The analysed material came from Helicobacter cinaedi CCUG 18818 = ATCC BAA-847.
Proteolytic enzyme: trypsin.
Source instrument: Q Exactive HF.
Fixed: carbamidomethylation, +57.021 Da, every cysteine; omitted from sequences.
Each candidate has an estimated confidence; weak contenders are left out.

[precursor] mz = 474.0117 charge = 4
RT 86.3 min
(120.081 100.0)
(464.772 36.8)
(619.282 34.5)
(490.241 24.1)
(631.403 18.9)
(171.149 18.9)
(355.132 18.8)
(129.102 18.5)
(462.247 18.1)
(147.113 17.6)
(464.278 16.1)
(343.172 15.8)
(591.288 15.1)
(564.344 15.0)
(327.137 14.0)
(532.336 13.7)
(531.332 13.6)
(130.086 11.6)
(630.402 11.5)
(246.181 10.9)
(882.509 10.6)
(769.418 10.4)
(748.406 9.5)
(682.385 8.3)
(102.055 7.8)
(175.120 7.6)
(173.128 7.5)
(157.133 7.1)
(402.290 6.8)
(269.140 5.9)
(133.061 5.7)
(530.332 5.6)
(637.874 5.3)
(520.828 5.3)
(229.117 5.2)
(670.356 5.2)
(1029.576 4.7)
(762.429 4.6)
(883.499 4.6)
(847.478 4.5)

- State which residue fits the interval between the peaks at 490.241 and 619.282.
  Here the gap is 129.041, a match for glutamate (E) with its residue mass of 129.043.

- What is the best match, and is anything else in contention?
  1. REGFEFSISRPEVIVK | 99%

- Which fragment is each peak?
  immonium F = 120.081, b5 = 619.282, b4 = 490.241, y1-H2O = 129.102, a4 = 462.247, y1 = 147.113, y8^2 = 464.278, b3 = 343.172, a5 = 591.288, y10^2 = 564.344, y1-NH3 = 130.086, y2 = 246.181, immonium E = 102.055, y11^2 = 637.874, y9^2 = 520.828, internal EV = 229.117